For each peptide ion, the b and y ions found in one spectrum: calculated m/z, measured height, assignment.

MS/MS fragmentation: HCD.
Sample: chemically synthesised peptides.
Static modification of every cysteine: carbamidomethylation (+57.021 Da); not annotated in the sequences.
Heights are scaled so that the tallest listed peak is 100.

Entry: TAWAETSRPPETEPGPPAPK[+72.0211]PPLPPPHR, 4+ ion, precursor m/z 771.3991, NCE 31
137.082 3 y3+++
173.092 15 b2+
175.119 100 y1+
302.172 31 y5++
359.171 21 b3+
407.240 21 y7++
455.767 69 y8++
506.283 14 y4+
555.825 4 y9++
559.251 2 b5+
603.336 44 y5+
604.351 10 y10++
660.299 5 b6+
664.318 7 b12++
716.420 1 y6+
736.922 20 y13++
757.374 23 b21+++
777.365 4 b14++
813.473 18 y7+
827.420 3 b23+++
878.481 1 y16++
902.929 2 b17++
903.432 23 b8+
910.526 84 y8+
924.473 5 b26+++
994.514 2 y27+++
1000.485 6 b9+
1097.537 5 b10+
1110.642 3 y9+
1168.629 2 y21++
1207.695 11 y10+
1226.580 6 b11+
1327.628 9 b12+
1456.670 6 b13+

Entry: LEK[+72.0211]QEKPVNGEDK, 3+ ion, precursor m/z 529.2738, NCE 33
147.113 29 y1+
243.134 27 b2+
262.140 31 y2+
379.688 16 y7++
443.250 12 b3+
448.204 14 y4+
562.247 35 y5+
572.286 10 y10++
661.315 10 y6+
672.344 89 y11++
700.351 5 b5+
736.865 45 y12++
758.368 100 y7+
886.463 11 y8+
1015.505 15 y9+
1143.564 6 y10+

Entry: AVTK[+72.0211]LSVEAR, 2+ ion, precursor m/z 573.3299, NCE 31
171.113 65 b2+
175.119 96 y1+
246.156 20 y2+
375.199 12 y3+
437.753 6 y7++
472.277 15 b4+
474.267 16 y4+
488.277 36 y8++
561.299 69 y5+
585.361 2 b5+
672.393 8 b6+
674.383 100 y6+
874.499 33 y7+
975.547 53 y8+

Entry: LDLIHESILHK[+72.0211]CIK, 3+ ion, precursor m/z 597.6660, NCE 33
147.113 39 y1+
229.118 79 b2+
260.197 19 y2+
342.202 51 b3+
361.198 6 b6++
686.385 4 b11++
721.388 100 b6+
808.420 21 b7+
921.504 13 b8+
1034.588 6 b9+

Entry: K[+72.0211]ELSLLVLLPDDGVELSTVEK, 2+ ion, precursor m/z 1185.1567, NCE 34
147.113 5 y1+
276.155 4 y2+
330.166 43 b2+
443.250 51 b3+
476.271 7 y4+
530.282 11 b4+
563.304 20 y5+
643.366 12 b5+
676.388 16 y6+
756.450 13 b6+
805.430 16 y7+
855.519 11 b7+
961.520 18 y9+
968.603 6 b8+
1076.547 12 y10+
1191.574 4 y11+
1288.627 100 y12+
1401.711 26 y13+
1514.795 21 y14+
1613.863 11 y15+
1726.947 5 y16+

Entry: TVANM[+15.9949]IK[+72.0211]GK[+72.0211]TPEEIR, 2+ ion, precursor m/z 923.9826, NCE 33
175.119 20 y1+
201.123 22 b2+
272.160 6 b3+
288.203 19 y2+
386.203 6 b4+
417.246 8 y3+
533.239 10 b5+
643.341 61 y5+
646.323 8 b6+
744.389 34 y6+
944.505 12 y7+
1001.526 100 y8+
1201.642 80 y9+
1314.726 30 y10+
1461.762 4 y11+
1646.842 3 y13+

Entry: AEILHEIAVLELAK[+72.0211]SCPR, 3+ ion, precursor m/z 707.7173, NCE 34
175.119 26 y1+
201.087 6 b2+
272.172 30 y2+
314.171 4 b3+
427.255 3 b4+
439.243 7 b8++
488.777 8 b9++
545.319 3 b10++
564.314 15 b5+
693.357 43 b6+
806.441 41 b7+
877.478 95 b8+
976.546 100 b9+
1089.630 29 b10+
1218.673 39 b11+
1331.757 5 b12+
1402.794 10 b13+

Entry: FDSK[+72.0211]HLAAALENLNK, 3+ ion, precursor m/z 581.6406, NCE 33
147.113 63 y1+
261.156 79 y2+
263.103 55 b2+
344.158 28 b5++
374.240 24 y3+
400.701 22 b6++
436.219 39 b7++
471.738 22 b8++
488.283 50 y4+
597.336 36 y11++
617.325 75 y5+
687.310 61 b5+
730.409 50 y6+
740.910 25 y13++
798.423 40 y14++
800.394 27 b6+
801.446 59 y7+
871.431 36 b7+
872.484 59 y8+
942.468 55 b8+
943.521 100 y9+
1013.505 39 b9+
1056.605 54 y10+
1126.589 19 b10+

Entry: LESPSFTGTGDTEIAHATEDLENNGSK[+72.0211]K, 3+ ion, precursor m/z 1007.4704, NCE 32
147.113 8 y1+
243.134 84 b2+
303.166 1 y5++
330.166 41 b3+
347.229 10 y2+
424.709 1 y7++
427.219 5 b4+
434.261 4 y3+
481.251 2 y8++
491.282 11 y4+
514.251 6 b5+
605.325 9 y5+
653.810 1 y11++
661.319 15 b6+
719.368 16 y6+
757.858 13 y13++
762.367 9 b7+
793.376 14 y14++
819.388 2 b8+
848.411 11 y7+
849.918 2 y15++
908.423 3 b18++
920.436 1 b9+
961.495 11 y8+
964.963 12 y17++
972.945 2 b19++
977.457 2 b10+
1022.477 7 y18++
1030.458 4 b20++
1050.988 38 y19++
1076.522 9 y9+
1092.484 4 b11+
1101.511 19 y20++
1130.022 59 y21++
1151.521 1 b22++
1180.546 100 y22++
1193.532 1 b12+
1205.564 12 y10+
1208.543 3 b23++
1254.080 47 y23++
1265.564 2 b24++
1297.596 24 y24++
1306.612 13 y11+
1322.575 1 b13+
1337.591 7 b26++
1346.123 49 y25++
1377.649 18 y12+
1389.639 27 y26++
1437.649 1 b27++
1454.160 3 y27++
1506.696 1 b15+
1514.708 15 y13+
1585.745 6 y14+
1698.829 4 y15+
1827.872 1 y16+

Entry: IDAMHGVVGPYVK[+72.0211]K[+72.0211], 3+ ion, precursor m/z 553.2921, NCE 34
110.071 100 y1++
229.118 34 b2+
300.155 44 b3+
568.255 21 b5+
625.276 31 b6+
724.345 31 b7+
823.413 27 b8+
880.435 23 b9+
1140.551 34 b11+
1239.619 9 b12+

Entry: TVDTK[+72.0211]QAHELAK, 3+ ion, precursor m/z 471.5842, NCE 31
147.113 56 y1+
201.123 59 b2+
218.150 31 y2+
309.161 1 b5++
316.150 7 b3+
331.234 14 y3+
334.690 1 y6++
398.719 1 y7++
408.709 1 b7++
417.198 16 b4+
460.277 16 y4+
477.238 1 b8++
498.777 25 y8++
549.301 32 y9++
597.336 20 y5+
598.301 31 b10++
606.815 100 y10++
617.314 2 b5+
656.349 10 y11++
668.373 29 y6+
745.373 1 b6+
796.431 31 y7+
996.547 16 y8+
1097.595 1 y9+

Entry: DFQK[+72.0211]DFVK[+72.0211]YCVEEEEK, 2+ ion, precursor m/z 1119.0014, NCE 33
147.113 68 y1+
263.103 79 b2+
276.155 40 y2+
391.161 60 b3+
534.241 76 y4+
591.277 98 b4+
663.283 100 y5+
706.304 31 b5+
762.352 44 y6+
1703.762 68 b12+

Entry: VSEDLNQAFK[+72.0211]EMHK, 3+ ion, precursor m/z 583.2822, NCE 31
147.113 21 y1+
187.108 37 b2+
284.172 20 y2+
415.212 21 y3+
431.177 29 b4+
544.255 67 y4+
544.261 67 b5+
545.771 14 y8++
659.335 18 y10++
716.848 15 y11++
744.371 7 y5+
781.369 5 y12++
786.363 8 b7+
824.885 11 y13++
891.439 100 y6+
962.476 41 y7+
1090.535 54 y8+
1204.578 9 y9+
1204.584 9 b10+
1317.662 3 y10+
1432.689 7 y11+

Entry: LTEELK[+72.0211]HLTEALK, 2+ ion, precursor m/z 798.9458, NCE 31
147.113 71 y1+
215.139 100 b2+
260.197 17 y2+
331.234 29 y3+
344.182 52 b3+
460.277 1 y4+
473.224 27 b4+
506.295 9 y8++
561.324 28 y5+
562.837 5 y9++
627.359 19 y10++
742.404 50 y12++
786.424 7 b6+
811.467 15 y7+
923.483 5 b7+
1011.583 23 y8+
1124.667 28 y9+
1137.615 1 b9+
1253.710 5 y10+
1266.658 1 b10+
1337.695 7 b11+
1382.753 7 y11+
1450.779 12 b12+
1483.800 2 y12+